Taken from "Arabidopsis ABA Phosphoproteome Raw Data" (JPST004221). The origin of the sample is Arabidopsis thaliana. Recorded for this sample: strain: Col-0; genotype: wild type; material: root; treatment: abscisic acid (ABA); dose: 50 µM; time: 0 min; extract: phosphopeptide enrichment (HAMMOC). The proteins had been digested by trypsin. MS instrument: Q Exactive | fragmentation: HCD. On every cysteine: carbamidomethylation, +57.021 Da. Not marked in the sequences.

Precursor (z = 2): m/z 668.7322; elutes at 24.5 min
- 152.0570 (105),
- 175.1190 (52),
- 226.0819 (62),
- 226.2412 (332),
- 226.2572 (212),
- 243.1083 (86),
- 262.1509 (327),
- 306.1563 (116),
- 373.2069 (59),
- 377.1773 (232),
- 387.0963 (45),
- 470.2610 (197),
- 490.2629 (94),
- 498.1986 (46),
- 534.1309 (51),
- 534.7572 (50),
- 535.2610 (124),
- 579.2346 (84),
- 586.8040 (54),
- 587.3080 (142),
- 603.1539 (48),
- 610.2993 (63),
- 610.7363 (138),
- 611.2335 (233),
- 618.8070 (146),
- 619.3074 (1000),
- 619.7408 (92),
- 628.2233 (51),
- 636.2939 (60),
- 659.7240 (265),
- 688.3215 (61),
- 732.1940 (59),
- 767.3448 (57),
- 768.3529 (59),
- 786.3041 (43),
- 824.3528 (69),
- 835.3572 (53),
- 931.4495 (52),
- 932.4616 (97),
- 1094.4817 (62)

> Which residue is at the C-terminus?
Arginine, i.e. R.

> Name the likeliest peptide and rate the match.
QDCM[+15.9949]S[+79.9663]EIDSR
Probability correct: 99%

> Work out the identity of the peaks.
y1 = 175.1190; b2-H2O = 226.0819; y2 = 262.1509; y3 = 377.1773; b3-NH3 = 387.0963; y4 = 490.2629; y8-H3PO4^2 = 498.1986; b4-NH3 = 534.1309; y5 = 619.3074; prec-H3PO4^2 = 619.7408; prec-H2O^2 = 659.7240; y6-H3PO4 = 688.3215; y6 = 786.3041; y7-H3PO4 = 835.3572

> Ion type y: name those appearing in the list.
y1, y2, y3, y4, y5 and y6.

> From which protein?
Lysine-specific histone demethylase 1 homolog 3 (LDL3, F4JLS1), residues 1392 to 1401 (other genes whose proteins hold it: 3).

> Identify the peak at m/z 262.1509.
m/z 262.1509 is assigned as y2, that is, the last 2 residues (SR), charge 1+.

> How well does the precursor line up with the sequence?
Against the calculated m/z of 668.7309, the error is +2.0 ppm.